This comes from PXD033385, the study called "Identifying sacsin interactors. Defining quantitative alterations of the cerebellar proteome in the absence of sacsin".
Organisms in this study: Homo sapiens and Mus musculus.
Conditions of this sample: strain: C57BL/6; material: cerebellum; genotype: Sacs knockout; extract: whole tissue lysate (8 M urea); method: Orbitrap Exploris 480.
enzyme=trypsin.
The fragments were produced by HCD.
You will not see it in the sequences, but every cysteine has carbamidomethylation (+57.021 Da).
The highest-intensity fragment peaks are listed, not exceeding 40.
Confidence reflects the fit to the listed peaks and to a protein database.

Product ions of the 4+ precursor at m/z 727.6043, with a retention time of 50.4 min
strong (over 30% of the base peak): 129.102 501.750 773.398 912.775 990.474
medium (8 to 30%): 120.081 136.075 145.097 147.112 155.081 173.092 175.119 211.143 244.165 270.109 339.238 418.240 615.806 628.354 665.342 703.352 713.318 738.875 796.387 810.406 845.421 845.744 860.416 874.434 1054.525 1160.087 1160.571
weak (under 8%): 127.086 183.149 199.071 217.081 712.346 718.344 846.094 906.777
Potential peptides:
1. [+42.0106]-AEGERQPPPDSSEETPPTTQNFIIPK [35%]
Peak assignments:
Imm-F: 120.081
y1-H2O: 129.102
y1: 147.112
y2: 244.165
y3-H2O: 339.238
y11 2+: 628.354
b6: 713.318